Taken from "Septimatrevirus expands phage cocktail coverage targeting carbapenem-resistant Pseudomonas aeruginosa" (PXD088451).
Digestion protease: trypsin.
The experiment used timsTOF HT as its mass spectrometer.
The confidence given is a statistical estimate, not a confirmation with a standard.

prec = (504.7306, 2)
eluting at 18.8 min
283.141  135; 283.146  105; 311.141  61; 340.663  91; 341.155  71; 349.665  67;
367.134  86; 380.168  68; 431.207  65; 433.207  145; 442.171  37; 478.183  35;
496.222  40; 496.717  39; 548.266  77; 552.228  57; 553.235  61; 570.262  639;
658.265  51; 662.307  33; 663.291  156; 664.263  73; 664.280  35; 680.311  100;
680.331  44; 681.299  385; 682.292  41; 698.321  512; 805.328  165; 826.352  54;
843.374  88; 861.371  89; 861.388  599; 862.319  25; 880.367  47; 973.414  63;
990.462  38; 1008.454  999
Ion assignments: 433.207 is y4 | 570.262 is y5 | 698.321 is y6 | 349.665 is y6 2+ | 861.388 is y7 | 311.141 is b2 | 805.328 is b6 | 553.235 is y5-NH3 | 680.311 is y6-H2O | 681.299 is y6-NH3 | 340.663 is y6-H2O 2+ | 341.155 is y6-NH3 2+ | 843.374 is y7-H2O | 283.146 is a2 | 496.222 is parent-NH3 2+ | 1008.454 is parent | 367.134 is internal HND | 380.168 is internal QHN
Candidate peptides:
1. FYQHNDGK [99%]
Chemical formula: C45H61N13O14 | Precursor mass error: +0.5 ppm | Intensity explained: 78% | Bonds covered: 5 of 7 | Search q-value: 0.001